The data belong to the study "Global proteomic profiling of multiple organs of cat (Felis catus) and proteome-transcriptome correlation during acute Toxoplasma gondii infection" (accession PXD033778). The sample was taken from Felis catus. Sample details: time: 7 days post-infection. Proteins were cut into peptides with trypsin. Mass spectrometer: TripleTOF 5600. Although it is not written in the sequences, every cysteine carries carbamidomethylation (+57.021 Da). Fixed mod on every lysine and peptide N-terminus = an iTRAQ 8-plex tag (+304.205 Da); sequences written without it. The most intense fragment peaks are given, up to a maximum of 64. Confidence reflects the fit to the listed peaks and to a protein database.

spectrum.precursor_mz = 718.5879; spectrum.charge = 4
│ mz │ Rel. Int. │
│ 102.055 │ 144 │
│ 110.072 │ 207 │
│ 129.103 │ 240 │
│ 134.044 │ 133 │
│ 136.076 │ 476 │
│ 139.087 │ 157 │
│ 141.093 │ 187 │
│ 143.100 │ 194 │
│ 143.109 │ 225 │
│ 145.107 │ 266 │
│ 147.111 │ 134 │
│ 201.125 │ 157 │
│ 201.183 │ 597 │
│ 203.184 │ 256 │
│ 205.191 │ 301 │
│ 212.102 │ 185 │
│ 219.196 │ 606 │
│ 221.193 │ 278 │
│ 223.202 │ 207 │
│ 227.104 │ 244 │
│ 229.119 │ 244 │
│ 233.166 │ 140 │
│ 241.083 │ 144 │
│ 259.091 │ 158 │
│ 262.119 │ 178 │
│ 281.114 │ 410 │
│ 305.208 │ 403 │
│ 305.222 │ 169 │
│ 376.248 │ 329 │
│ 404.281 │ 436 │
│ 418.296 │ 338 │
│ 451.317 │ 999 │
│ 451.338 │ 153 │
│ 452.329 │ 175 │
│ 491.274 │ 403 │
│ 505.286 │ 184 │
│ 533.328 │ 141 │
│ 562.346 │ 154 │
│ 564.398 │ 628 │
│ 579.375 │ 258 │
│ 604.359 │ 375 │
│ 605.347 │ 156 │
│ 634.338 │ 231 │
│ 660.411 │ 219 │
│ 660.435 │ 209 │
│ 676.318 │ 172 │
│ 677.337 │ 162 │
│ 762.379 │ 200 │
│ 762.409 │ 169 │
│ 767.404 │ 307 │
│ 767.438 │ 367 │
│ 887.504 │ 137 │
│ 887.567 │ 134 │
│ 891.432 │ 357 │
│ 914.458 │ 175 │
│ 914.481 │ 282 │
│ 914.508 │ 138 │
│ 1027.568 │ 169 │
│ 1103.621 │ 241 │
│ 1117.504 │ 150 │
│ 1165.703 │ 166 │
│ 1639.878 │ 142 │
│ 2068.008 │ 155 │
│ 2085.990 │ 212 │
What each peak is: 134.044 is y1, 281.114 is y2, 404.281 is b1, 533.328 is b2, 604.359 is b3, 1165.703 is b5, 1639.878 is b9, 2085.990 is b13, 2068.008 is b13-H2O, 102.055 is immonium E
Possible identities: {"VEAKEESEESDEDMGFGLFD": "90%"}
PTMs: only the fixed ones; Elemental formula: C109[13C]14H187N27[15N]2O47S; Precursor mass error: -1.4 ppm; Intensity explained: 14%; Cleavages seen: 8 of 19; Protein: Large ribosomal subunit protein uL10 (RPLP0, A0ABI7ZXW2); Location: 236-255; Observed mass: 2870.322 Da